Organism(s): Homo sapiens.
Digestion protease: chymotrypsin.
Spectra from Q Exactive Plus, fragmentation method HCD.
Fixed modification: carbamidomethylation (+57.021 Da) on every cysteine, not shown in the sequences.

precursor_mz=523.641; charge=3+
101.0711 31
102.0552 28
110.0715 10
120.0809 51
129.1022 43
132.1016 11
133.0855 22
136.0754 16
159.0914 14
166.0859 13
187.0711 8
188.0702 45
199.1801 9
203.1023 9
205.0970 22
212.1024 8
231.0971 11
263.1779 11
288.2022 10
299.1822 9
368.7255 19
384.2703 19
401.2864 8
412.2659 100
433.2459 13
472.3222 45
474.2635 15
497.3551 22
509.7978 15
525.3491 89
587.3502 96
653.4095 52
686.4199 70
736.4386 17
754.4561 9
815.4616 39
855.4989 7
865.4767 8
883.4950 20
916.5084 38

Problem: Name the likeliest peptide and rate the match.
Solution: RAAILQTEVDALRL
Estimated probability: 99%

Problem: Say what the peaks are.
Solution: Imm-Q at 101.0711 | Imm-E at 102.0552 | y1 at 132.1016 | internal DA at 187.0711 | internal TE-CO at 203.1023 | internal TE at 231.0971 | b5++ at 263.1779 | y2 at 288.2022 | b3 at 299.1822 | b7-H2O++ at 368.7255 | a4 at 384.2703 | y3 at 401.2864 | b4 at 412.2659 | b8-H2O++ at 433.2459 | y4 at 472.3222 | a5 at 497.3551 | b5 at 525.3491 | y5 at 587.3502 | b6 at 653.4095 | y6 at 686.4199 | b7-H2O at 736.4386 | b7 at 754.4561 | y7 at 815.4616 | a8 at 855.4989 | b8 at 883.4950 | y8 at 916.5084

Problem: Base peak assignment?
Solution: The peak at m/z 412.2659 is assigned to b4, which represents the first 4 residues (RAAI), charge 1+.

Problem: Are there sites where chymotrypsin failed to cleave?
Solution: 2 altogether: after L5 and L12.

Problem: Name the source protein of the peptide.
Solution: ERC protein 2 (ERC2, O15083), residues 484 to 497 (not unique: other genes encoding it, 1).